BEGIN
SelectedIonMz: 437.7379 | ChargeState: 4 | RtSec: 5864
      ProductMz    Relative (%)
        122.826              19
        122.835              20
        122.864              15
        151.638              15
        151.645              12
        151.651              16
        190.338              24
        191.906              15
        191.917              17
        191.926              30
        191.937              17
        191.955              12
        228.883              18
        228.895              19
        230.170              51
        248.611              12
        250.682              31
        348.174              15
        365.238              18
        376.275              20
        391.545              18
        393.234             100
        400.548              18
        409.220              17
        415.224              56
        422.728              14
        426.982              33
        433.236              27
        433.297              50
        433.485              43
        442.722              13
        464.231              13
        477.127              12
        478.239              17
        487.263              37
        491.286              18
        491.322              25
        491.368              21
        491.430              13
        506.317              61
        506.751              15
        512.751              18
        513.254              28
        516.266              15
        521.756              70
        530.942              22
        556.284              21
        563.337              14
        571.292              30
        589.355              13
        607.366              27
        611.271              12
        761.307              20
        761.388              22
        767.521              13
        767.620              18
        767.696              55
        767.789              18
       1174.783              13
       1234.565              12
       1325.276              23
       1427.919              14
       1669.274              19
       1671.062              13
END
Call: [+229.1629]-YLTVSAVQADGK[+229.1629] plus a calcium ion in place of two protons (+37.947 Da), site not determined, 0.90
Identified fragments: 393.234 b(1); 521.756 y(8)²⁺; 506.317 b(2); 230.170 whole tag; 433.297 y(2); 433.485 p-NH3⁴⁺; 571.292 y(9)²⁺; 607.366 b(3); 433.236 p-H2O⁴⁺; 376.275 y(1); 365.238 a(1); 512.751 y(8)-H2O²⁺; 478.239 y(7)²⁺; 589.355 b(3)-H2O; 442.722 y(6)²⁺

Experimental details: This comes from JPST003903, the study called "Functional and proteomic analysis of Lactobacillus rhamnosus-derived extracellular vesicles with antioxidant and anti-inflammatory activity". organism=Lacticaseibacillus rhamnosus. Sample conditions: strain: BS-Pro-8 (KCTC 15876BP); material: bacterial vesicles (extracellular vesicles and cell-derived vesicles, pooled); method: TMT 6-plex, nano-LC C18, Orbitrap Exploris 480; tmt channels: extracellular vesicles and cell-derived vesicles. Proteins were digested with trypsin. Fragmentation | HCD.